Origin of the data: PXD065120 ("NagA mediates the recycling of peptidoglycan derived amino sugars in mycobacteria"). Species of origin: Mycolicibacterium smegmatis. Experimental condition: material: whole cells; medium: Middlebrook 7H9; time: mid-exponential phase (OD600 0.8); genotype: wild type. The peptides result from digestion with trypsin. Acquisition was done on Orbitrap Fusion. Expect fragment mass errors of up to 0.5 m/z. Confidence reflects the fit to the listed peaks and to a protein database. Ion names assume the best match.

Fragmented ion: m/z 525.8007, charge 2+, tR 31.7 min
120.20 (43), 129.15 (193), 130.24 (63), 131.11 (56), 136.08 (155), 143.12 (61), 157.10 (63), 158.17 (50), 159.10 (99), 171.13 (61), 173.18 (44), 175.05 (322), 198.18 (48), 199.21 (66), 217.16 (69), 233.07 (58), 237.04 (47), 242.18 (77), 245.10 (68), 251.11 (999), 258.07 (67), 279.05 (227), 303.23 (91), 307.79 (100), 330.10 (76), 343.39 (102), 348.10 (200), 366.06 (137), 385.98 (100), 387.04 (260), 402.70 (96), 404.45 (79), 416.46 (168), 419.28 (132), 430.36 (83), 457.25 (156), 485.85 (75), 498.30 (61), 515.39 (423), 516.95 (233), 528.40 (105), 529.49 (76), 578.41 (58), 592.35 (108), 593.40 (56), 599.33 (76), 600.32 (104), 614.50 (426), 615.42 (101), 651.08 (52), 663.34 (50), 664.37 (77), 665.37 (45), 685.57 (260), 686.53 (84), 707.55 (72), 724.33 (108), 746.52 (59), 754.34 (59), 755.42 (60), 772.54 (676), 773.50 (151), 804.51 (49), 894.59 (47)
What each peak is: 136.08 -> Y immonium, 157.10 -> y1-H2O, 175.05 -> y1, 251.11 -> a2, 279.05 -> b2, 303.23 -> y2, 307.79 -> y5²⁺, 343.39 -> y6²⁺, 348.10 -> b3-H2O, 366.06 -> b3, 387.04 -> y7²⁺, 416.46 -> y3, 419.28 -> b4-H2O, 498.30 -> y4-NH3, 515.39 -> y4, 516.95 -> prec-H2O²⁺, 614.50 -> y5, 615.42 -> y5 M+1, 685.57 -> y6, 686.53 -> y6 M+1, 755.42 -> y7-NH3, 772.54 -> y7, 773.50 -> y7 M+1
Rank 1: DYSAVVIKR
How sure: near certain
Modifications: none
Monoisotopic mass: 1049.5869 Da
Precursor mass error: -0.1 ppm
Intensity explained: 64%
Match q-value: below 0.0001
Source protein: PgPepO oligopeptidase Metallo peptidase MEROPS family M13 (MSMEI_0227, I7FCS2)
Residues: 411-419
Residues the ladder does not order: D1-Y2